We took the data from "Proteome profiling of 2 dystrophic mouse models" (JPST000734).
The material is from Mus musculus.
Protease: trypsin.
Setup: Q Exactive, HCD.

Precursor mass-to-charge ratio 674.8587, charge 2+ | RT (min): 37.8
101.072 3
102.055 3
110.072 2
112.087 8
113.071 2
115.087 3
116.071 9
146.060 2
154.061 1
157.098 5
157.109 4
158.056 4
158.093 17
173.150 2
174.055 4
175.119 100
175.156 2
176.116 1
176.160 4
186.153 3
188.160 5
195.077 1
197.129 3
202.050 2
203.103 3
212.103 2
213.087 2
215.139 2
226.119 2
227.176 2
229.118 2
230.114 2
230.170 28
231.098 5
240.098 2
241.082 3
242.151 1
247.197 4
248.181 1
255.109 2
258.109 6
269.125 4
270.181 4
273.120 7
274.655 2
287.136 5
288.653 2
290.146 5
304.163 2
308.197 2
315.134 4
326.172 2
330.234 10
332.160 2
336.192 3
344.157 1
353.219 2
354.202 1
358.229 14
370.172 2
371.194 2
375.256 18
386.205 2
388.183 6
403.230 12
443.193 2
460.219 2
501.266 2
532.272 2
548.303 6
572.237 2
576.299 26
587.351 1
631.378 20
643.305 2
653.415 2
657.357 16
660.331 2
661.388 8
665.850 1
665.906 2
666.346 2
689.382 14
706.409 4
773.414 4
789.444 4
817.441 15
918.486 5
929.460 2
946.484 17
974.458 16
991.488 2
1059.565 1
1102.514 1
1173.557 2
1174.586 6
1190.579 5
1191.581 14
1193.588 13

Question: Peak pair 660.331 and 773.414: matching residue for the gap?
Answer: Peak-to-peak difference 113.083; matches leucine or isoleucine (L/I), residue mass 113.084.

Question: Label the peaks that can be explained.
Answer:
mz,ion
175.119,y(1) +R
290.146,y(2) +D
403.230,y(3) +I
532.272,y(4) +E
660.331,y(5) +Q
773.414,y(6) +L
991.488,y(7) +W(diox)
358.229,b(1) +(tmt)-Q
576.299,b(2) +W(diox)
689.382,b(3) +L
817.441,b(4) +Q
946.484,b(5) +E
1059.565,b(6) +I
1174.586,b(7) +D
157.109,y(1)-H2O
158.093,y(1)-NH3
273.120,y(2)-NH3
386.205,y(3)-NH3
643.305,y(5)-NH3
974.458,y(7)-NH3
929.460,b(5)-NH3
330.234,a(1)
548.303,a(2)
661.388,a(3)
789.444,a(4)
918.486,a(5)
665.850,prec-H2O++
666.346,prec-NH3++
229.118,ID internal
230.114,QE-CO internal
240.098,QE-H2O internal
242.151,LQ internal
258.109,QE internal
332.160,W(diox)L internal
371.194,LQE internal
460.219,W(diox)LQ internal
101.072,immonium Q
102.055,immonium E
112.087,immonium R-NH3
230.170,whole tag

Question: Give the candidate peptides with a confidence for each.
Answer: (tmt)-QW(diox)LQEIDR (90%)